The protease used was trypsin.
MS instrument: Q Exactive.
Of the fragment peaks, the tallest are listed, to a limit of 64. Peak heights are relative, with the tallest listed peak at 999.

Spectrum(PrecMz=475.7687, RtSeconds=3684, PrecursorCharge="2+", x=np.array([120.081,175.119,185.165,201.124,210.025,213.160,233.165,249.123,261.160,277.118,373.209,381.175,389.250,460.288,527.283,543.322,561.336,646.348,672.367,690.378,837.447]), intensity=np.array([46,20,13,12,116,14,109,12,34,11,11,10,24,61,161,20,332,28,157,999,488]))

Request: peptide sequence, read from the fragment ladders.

The 2+ precursor ion, m/z 475.7687, has neutral mass 949.523 Da.

With water plus a proton (19.018) as the starting point, the y ladder from the C-terminus reads:
y1 175.119: +156.101 = R
y3 389.250: +214.131 = a gap that fits L/I + T (order open)
y4 460.288: +71.038 = A
y5 561.336: +101.048 = T
y6 690.378: +129.042 = E
y7 837.447: +147.069 = F
What remains between the final y ion and the whole peptide (MH+)? 113.08 = L/I

From these steps alone: LFETA(214.131 Da)R. Any L could be I.

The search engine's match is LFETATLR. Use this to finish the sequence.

214.131: TL, 214.132 by calculation
Total: 949.523 Da calculated, 949.523 Da from the precursor.

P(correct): 99%
Interpreted peaks:
ion	m/z
y1	175.119
y3	389.250
y4	460.288
y5	561.336
y6	690.378
y7	837.447
b2	261.160
y5-H2O	543.322
y6-H2O	672.367
a2	233.165
internal-FE-CO	249.123
internal-FE	277.118
immonium F	120.081